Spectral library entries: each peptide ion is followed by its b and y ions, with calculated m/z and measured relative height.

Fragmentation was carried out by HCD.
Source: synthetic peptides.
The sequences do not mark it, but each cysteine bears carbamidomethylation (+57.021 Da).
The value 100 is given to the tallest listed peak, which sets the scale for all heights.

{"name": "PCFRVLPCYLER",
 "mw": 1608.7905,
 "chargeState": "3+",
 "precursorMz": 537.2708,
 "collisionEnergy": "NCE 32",
 "peak_mz": [175.12, 258.09, 281.13, 304.16, 330.67, 387.21, 417.25, 419.20, 435.74, 515.75, 561.26, 580.31, 597.28, 603.33, 660.33, 676.86, 740.34, 756.88, 773.41, 837.39, 950.48, 1030.50, 1049.54],
 "int": [18.0, 13.0, 13.0, 4.0, 13.0, 23.0, 11.0, 25.0, 6.0, 6.0, 5.0, 22.0, 2.0, 4.0, 12.0, 42.0, 18.0, 100.0, 21.0, 43.0, 2.0, 3.0, 2.0],
 "assignment": ["y1", "b2", "b4(2+)", "y2", "b5(2+)", "b6(2+)", "y3", "y6(2+)", "b7(2+)", "b8(2+)", "b4", "y4", "b9(2+)", "y9(2+)", "b5", "y10(2+)", "y5", "y11(2+)", "b6", "y6", "y7", "b8", "y8"]}

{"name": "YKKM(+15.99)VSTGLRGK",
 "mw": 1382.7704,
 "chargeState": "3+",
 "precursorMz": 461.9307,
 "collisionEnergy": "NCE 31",
 "peak_mz": [147.11, 204.13, 265.67, 284.15, 292.17, 316.20, 333.69, 359.71, 360.24, 377.20, 409.25, 420.26, 427.73, 473.32, 482.77, 530.34, 546.81, 567.30, 590.83, 610.86, 631.39, 666.36, 718.42, 753.40, 817.49, 964.52],
 "int": [3.0, 4.0, 8.0, 3.0, 22.0, 21.0, 16.0, 15.0, 6.0, 18.0, 5.0, 5.0, 7.0, 12.0, 22.0, 78.0, 100.0, 5.0, 1.0, 44.0, 74.0, 6.0, 37.0, 2.0, 9.0, 5.0],
 "assignment": ["y1", "y2", "y5(2+)", "b4(2+)", "b2", "y6(2+)", "b5(2+)", "y7(2+)", "y3", "b6(2+)", "y8(2+)", "b3", "b7(2+)", "y4", "y9(2+)", "y5", "y10(2+)", "b4", "b10(2+)", "y11(2+)", "y6", "b5", "y7", "b6", "y8", "y9"]}

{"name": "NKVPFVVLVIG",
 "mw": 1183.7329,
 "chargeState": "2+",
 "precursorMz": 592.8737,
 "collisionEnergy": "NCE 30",
 "peak_mz": [189.12, 243.15, 288.19, 342.21, 343.21, 392.74, 401.28, 449.28, 498.82, 555.36, 586.33, 685.40, 784.47, 897.56, 996.62],
 "int": [46.0, 8.0, 5.0, 12.0, 12.0, 81.0, 3.0, 57.0, 10.0, 2.0, 5.0, 46.0, 100.0, 73.0, 45.0],
 "assignment": ["y2", "b2", "y3", "b3", "b6(2+)", "b7(2+)", "y4", "b8(2+)", "b9(2+)", "b10(2+)", "b5", "b6", "b7", "b8", "b9"]}

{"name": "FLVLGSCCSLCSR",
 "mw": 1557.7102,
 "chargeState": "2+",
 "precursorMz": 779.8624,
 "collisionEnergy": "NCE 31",
 "peak_mz": [175.12, 261.16, 262.15, 360.23, 422.18, 471.68, 515.20, 535.27, 600.25, 622.30, 649.79, 782.33, 942.36, 1029.39, 1086.41, 1199.50, 1298.56],
 "int": [3.0, 73.0, 6.0, 27.0, 6.0, 6.0, 2.0, 2.0, 8.0, 8.0, 2.0, 11.0, 12.0, 19.0, 100.0, 47.0, 21.0],
 "assignment": ["y1", "b2", "y2", "b3", "y3", "y7(2+)", "y8(2+)", "y4", "y10(2+)", "y5", "y11(2+)", "y6", "y7", "y8", "y9", "y10", "y11"]}

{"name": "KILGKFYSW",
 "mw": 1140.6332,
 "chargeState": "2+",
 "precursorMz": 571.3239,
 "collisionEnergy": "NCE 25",
 "peak_mz": [205.10, 242.19, 292.13, 355.27, 469.28, 540.39, 787.38, 850.52, 900.46, 937.55, 1013.55],
 "int": [20.0, 15.0, 25.0, 10.0, 5.0, 10.0, 30.0, 15.0, 100.0, 20.0, 40.0],
 "assignment": ["y1", "b2", "y2", "b3", "b8(2+)", "b5", "y6", "b7", "y7", "b8", "y8"]}

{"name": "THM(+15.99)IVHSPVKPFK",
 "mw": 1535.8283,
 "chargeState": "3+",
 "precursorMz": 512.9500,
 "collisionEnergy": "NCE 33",
 "peak_mz": [147.11, 239.11, 294.18, 358.23, 368.18, 386.15, 391.23, 401.74, 411.70, 460.23, 470.27, 499.23, 509.76, 519.33, 519.81, 573.81, 576.35, 598.30, 622.33, 649.87, 695.87, 715.45, 718.40, 735.36, 802.48, 822.39, 939.54, 1018.51, 1038.61],
 "int": [28.0, 100.0, 12.0, 39.0, 72.0, 21.0, 84.0, 30.0, 38.0, 3.0, 18.0, 28.0, 5.0, 21.0, 6.0, 3.0, 8.0, 43.0, 2.0, 36.0, 5.0, 87.0, 6.0, 8.0, 39.0, 5.0, 10.0, 2.0, 2.0],
 "assignment": ["y1", "b2", "y2", "y6(2+)", "b6(2+)", "b3", "y3", "y7(2+)", "b7(2+)", "b8(2+)", "y8(2+)", "b4", "b9(2+)", "y4", "y9(2+)", "b10(2+)", "y10(2+)", "b5", "b11(2+)", "y11(2+)", "b12(2+)", "y6", "y12(2+)", "b6", "y7", "b7", "y8", "b9", "y9"]}

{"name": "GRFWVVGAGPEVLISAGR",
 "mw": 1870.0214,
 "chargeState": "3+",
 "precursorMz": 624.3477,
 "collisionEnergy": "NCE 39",
 "peak_mz": [175.12, 214.13, 232.14, 303.18, 361.20, 390.21, 401.72, 437.24, 465.75, 471.27, 503.29, 514.28, 547.28, 616.38, 646.35, 715.45, 745.41, 802.44, 844.49, 873.47, 930.49, 941.54, 998.56, 1027.55, 1069.60, 1126.62, 1156.59, 1255.66],
 "int": [26.0, 7.0, 12.0, 17.0, 5.0, 75.0, 1.0, 2.0, 3.0, 5.0, 100.0, 2.0, 19.0, 93.0, 29.0, 46.0, 18.0, 23.0, 22.0, 21.0, 41.0, 23.0, 14.0, 1.0, 3.0, 7.0, 30.0, 5.0],
 "assignment": ["y1", "b2", "y2", "y3", "b3", "y4", "b7(2+)", "b8(2+)", "b9(2+)", "y9(2+)", "y5", "b10(2+)", "b4", "y6", "b5", "y7", "b6", "b7", "y8", "b8", "b9", "y9", "y10", "b10", "y11", "y12", "b11", "b12"]}

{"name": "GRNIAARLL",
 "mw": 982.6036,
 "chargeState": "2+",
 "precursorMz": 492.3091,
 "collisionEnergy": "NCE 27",
 "peak_mz": [132.10, 214.13, 245.19, 292.17, 328.17, 370.22, 401.29, 426.76, 441.26, 472.32, 512.29, 543.36, 583.33, 656.45, 770.49],
 "int": [17.2, 27.6, 17.2, 6.9, 13.8, 100.0, 10.3, 27.6, 6.9, 27.6, 20.7, 82.8, 17.2, 31.0, 86.2],
 "assignment": ["y1", "b2", "y2", "b6(2+)", "b3", "b7(2+)", "y3", "b8(2+)", "b4", "y4", "b5", "y5", "b6", "y6", "y7"]}

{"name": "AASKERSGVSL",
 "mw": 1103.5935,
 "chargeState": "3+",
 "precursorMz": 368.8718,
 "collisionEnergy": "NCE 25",
 "peak_mz": [132.10, 143.08, 219.13, 230.11, 244.13, 394.21, 438.25, 443.74, 481.77, 487.25, 517.29, 643.35, 730.38, 747.40, 787.41, 886.47],
 "int": [62.0, 31.0, 35.0, 6.0, 1.0, 13.0, 4.0, 52.0, 16.0, 100.0, 9.0, 1.0, 2.0, 3.0, 7.0, 5.0],
 "assignment": ["y1", "b2", "y2", "b3", "b5(2+)", "b8(2+)", "y8(2+)", "b9(2+)", "y9(2+)", "b5", "y10(2+)", "b6", "b7", "y7", "b8", "b9"]}

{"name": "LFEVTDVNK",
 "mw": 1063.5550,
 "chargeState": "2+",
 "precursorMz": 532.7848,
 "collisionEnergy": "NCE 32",
 "peak_mz": [147.11, 261.16, 360.22, 390.20, 475.25, 476.24, 489.27, 576.30, 675.37, 804.41, 951.48],
 "int": [16.0, 79.0, 20.0, 16.0, 13.0, 5.0, 1.0, 44.0, 49.0, 100.0, 30.0],
 "assignment": ["y1", "y2", "y3", "b3", "y4", "y8(2+)", "b4", "y5", "y6", "y7", "y8"]}

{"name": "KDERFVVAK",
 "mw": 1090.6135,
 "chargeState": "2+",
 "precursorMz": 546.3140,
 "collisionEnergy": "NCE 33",
 "peak_mz": [147.11, 218.15, 244.13, 317.22, 338.67, 360.23, 373.17, 388.21, 416.29, 424.75, 437.74, 473.26, 482.27, 529.27, 563.36, 676.34, 719.46, 775.41, 848.50, 874.48, 945.52, 963.53],
 "int": [100.0, 89.6, 18.2, 20.8, 6.5, 3.9, 2.6, 37.7, 2.6, 68.8, 26.0, 15.6, 11.7, 15.6, 3.9, 11.7, 7.8, 57.1, 51.9, 81.8, 74.0, 61.0],
 "assignment": ["y1", "y2", "b2", "y3", "b5(2+)", "y6(2+)", "b3", "b6(2+)", "y4", "y7(2+)", "b7(2+)", "b8(2+)", "y8(2+)", "b4", "y5", "b5", "y6", "b6", "y7", "b7", "b8", "y8"]}

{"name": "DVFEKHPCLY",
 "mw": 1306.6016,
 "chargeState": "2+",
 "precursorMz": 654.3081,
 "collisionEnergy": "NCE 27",
 "peak_mz": [182.08, 215.10, 295.17, 362.17, 455.20, 491.21, 507.23, 547.26, 552.25, 563.77, 596.79, 689.31, 756.37, 817.40, 946.45, 1013.45, 1093.51],
 "int": [9.5, 38.1, 14.3, 14.3, 9.5, 9.5, 47.6, 100.0, 76.2, 57.1, 19.0, 14.3, 14.3, 28.6, 28.6, 9.5, 57.1],
 "assignment": ["y1", "b2", "y2", "b3", "y3", "b4", "b8(2+)", "y8(2+)", "y4", "b9(2+)", "y9(2+)", "y5", "b6", "y6", "y7", "b8", "y8"]}